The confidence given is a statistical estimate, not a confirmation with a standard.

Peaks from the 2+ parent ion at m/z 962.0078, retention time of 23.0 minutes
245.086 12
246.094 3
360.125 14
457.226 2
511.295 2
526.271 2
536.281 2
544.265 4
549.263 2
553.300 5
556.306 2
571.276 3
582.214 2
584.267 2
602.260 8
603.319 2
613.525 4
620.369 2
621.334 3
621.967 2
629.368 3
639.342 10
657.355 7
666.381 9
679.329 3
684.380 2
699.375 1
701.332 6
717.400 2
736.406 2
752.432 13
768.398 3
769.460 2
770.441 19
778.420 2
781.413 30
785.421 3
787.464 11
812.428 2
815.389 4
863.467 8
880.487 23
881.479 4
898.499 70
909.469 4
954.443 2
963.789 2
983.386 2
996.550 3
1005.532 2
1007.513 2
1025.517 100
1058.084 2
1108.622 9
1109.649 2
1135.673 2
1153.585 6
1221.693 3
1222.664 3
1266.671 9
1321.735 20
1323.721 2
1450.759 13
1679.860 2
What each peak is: y5 at 602.260, y6 at 701.332, y7 at 815.389, y9 at 1025.517, y10 at 1153.585, y11 at 1266.671, b5 at 544.265, b6 at 657.355, b7 at 770.441, b8 at 898.499, b10 at 1108.622, b11 at 1222.664, b12 at 1321.735, y5-H2O at 584.267, y9-H2O at 1007.513, b5-H2O at 526.271, b6-H2O at 639.342, b7-H2O at 752.432, b8-H2O at 880.487, b8-NH3 at 881.479, internal VEID at 457.226, internal PLNVE at 553.300, internal PLNVEI at 666.381
Proposed peptide: TINQSLLQPLNVEIDPE
Confidence in the match: fairly confident
Theoretical neutral mass: 1921.9997 Da; Precursor neutral mass: 1922.001 Da; Order not fixed by the main ion series: T1-S5, P9-L10, E13-E17

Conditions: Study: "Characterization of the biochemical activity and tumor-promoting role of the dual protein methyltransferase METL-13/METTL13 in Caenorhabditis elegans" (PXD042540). The origin of the sample is Caenorhabditis elegans. Mixed-stage worm extracts; EEF-1A enriched on strong cation exchange spin columns, gel band (~50 kDa) excised, in-gel chymotrypsin or Glu-C digestion, C18 desalting; nanoLC-MS/MS on Q Exactive or timsTOF Pro. Digested with Glu-C.